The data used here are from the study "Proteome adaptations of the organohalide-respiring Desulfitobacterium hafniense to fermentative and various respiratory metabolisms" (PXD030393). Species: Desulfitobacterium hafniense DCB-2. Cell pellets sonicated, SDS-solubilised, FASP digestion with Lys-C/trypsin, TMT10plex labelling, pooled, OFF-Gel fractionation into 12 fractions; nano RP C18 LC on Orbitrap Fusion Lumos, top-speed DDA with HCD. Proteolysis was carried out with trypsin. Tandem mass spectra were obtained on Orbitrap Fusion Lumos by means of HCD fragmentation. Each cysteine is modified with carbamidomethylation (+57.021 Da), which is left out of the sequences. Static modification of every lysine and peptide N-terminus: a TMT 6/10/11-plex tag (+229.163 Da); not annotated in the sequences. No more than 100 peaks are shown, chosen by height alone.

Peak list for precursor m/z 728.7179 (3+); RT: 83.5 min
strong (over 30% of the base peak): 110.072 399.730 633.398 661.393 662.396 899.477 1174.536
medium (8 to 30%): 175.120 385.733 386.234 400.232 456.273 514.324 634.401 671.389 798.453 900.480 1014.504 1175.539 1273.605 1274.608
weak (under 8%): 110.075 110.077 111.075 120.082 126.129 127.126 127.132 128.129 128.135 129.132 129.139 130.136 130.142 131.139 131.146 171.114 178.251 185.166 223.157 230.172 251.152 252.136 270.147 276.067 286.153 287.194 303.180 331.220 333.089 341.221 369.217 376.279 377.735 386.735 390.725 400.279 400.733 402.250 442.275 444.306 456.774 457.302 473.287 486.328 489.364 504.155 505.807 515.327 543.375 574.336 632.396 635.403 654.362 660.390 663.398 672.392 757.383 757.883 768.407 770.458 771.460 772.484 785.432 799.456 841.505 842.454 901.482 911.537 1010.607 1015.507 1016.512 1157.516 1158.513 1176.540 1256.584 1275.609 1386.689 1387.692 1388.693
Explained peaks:
  175.120 y1
  303.180 y2
  402.250 y3
  473.287 y4
  574.336 y5
  671.389 y6
  785.432 y7
  842.454 y8
  899.477 y9
  1014.504 y10
  1174.536 y11
  1273.605 y12
  1386.689 y13
  287.194 b1
  400.279 b2
  457.302 b3
  514.324 b4
  661.393 b5
  798.453 b6
  399.730 b6^2
  911.537 b7
  456.273 b7^2
  1010.607 b8
  505.807 b8^2
  757.383 b13^2
  286.153 y2-17
  654.362 y6-17
  768.407 y7-17
  1157.516 y11-17
  1256.584 y12-17
  390.725 b6-18^2
  486.328 a4
  633.398 a5
  770.458 a6
  171.114 LG internal
  223.157 HL-28 internal
  251.152 HL internal
  252.136 PTA-18 internal
  270.147 PTA internal
  276.067 CD internal
  333.089 CDG internal
  369.217 PTAV internal
  110.072 immonium H
  120.082 immonium F
  230.172 whole tag
  126.129 reporter ion
  127.126 reporter ion
  127.132 reporter ion
  128.129 reporter ion
  128.135 reporter ion
  129.132 reporter ion
  129.139 reporter ion
  130.136 reporter ion
  130.142 reporter ion
  131.139 reporter ion
  131.146 reporter ion
  111.075 immonium H 13C
  400.232 b6^2 13C
  400.733 b6^2 13C2
  456.774 b7^2 13C
  515.327 b4 13C
  634.401 a5 13C
  635.403 a5 13C2
  662.396 b5 13C
  663.398 b5 13C2
  672.392 y6 13C
  757.883 b13^2 13C
  771.460 a6 13C
  799.456 b6 13C
  900.480 y9 13C
  901.482 y9 13C2
  1015.507 y10 13C
  1016.512 y10 13C2
  1158.513 y11-17 13C
  1175.539 y11 13C
  1176.540 y11 13C2
  1274.608 y12 13C
  1275.609 y12 13C2
  1387.692 y13 13C
  1388.693 y13 13C2
Proposed sequence: GLGGFHLVCDGGNPTAVQR
Conf.: confident, 99%
Formula: C91[13C]4H151N28[15N]O28S
Calculated monoisotopic mass: 2183.1109 Da
Error: +9.6 ppm
Share of listed intensity explained: 91%
Bond coverage: 18 of 18
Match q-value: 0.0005
Protein match: Carbamoyltransferase (Dhaf_3636, B8FQW6)
Neutral mass: 2183.132 Da
Residues the ladder does not order: none